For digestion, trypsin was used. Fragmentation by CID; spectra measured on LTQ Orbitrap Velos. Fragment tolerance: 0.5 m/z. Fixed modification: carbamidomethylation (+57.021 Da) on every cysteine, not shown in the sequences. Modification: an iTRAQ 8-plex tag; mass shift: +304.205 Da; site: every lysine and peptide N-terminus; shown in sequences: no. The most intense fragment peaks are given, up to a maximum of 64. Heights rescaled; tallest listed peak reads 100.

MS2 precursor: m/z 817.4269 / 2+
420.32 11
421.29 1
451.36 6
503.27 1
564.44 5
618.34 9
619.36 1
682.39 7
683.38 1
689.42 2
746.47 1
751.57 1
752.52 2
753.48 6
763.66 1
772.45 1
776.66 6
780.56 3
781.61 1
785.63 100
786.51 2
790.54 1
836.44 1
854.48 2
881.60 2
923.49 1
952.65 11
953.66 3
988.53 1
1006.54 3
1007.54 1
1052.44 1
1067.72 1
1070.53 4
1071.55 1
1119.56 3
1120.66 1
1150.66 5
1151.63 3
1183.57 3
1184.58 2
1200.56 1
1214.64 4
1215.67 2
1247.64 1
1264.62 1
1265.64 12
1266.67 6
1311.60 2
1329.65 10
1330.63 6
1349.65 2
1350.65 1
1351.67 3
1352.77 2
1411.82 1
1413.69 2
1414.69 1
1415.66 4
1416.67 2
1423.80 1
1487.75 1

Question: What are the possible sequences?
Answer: DM[+15.9949]DATSELK, probability 0.99

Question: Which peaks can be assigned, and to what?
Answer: {"420.32": "b_1", "952.65": "y_6", "682.39": "b_3", "451.36": "y_1", "753.48": "b_4", "564.44": "y_2", "1070.53": "b_7", "1214.64": "y_8", "953.66": "y_6 13C", "780.56": "y_4", "1183.57": "b_8", "1215.67": "y_8 13C", "881.60": "y_5", "1184.58": "b_8 13C", "854.48": "b_5", "781.61": "y_4 13C", "683.38": "b_3 13C", "1071.55": "b_7 13C", "421.29": "b_1 13C"}